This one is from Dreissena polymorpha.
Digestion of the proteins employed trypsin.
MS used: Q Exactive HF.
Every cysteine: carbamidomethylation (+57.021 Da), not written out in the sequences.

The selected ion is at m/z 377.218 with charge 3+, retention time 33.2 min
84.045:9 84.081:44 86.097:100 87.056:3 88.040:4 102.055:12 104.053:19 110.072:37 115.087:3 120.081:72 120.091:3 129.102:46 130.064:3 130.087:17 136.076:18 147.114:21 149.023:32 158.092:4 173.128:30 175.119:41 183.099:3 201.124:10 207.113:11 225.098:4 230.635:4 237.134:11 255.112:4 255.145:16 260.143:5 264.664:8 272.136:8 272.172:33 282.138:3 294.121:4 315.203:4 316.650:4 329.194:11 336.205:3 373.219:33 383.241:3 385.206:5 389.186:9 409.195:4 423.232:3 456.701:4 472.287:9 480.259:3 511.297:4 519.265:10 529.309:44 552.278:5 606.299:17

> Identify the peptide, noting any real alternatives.
1. MKEVLGVTPR: confident

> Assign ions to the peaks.
ion	m/z
immonium E-H2O	84.045
immonium K-NH3	84.081
immonium L/I	86.097
immonium E	102.055
immonium M	104.053
y1-NH3	158.092
y1	175.119
y2-NH3	255.145
b2	260.143
y2	272.172
y3	373.219
b3	389.186
y4	472.287
y5-H2O	511.297
y5	529.309

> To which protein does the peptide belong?
NAD-dependent epimerase/dehydratase domain-containing protein (DPMN_002050, A0A9D4MLH6), residues 317 to 326; it is shared, with other genes numbering 1.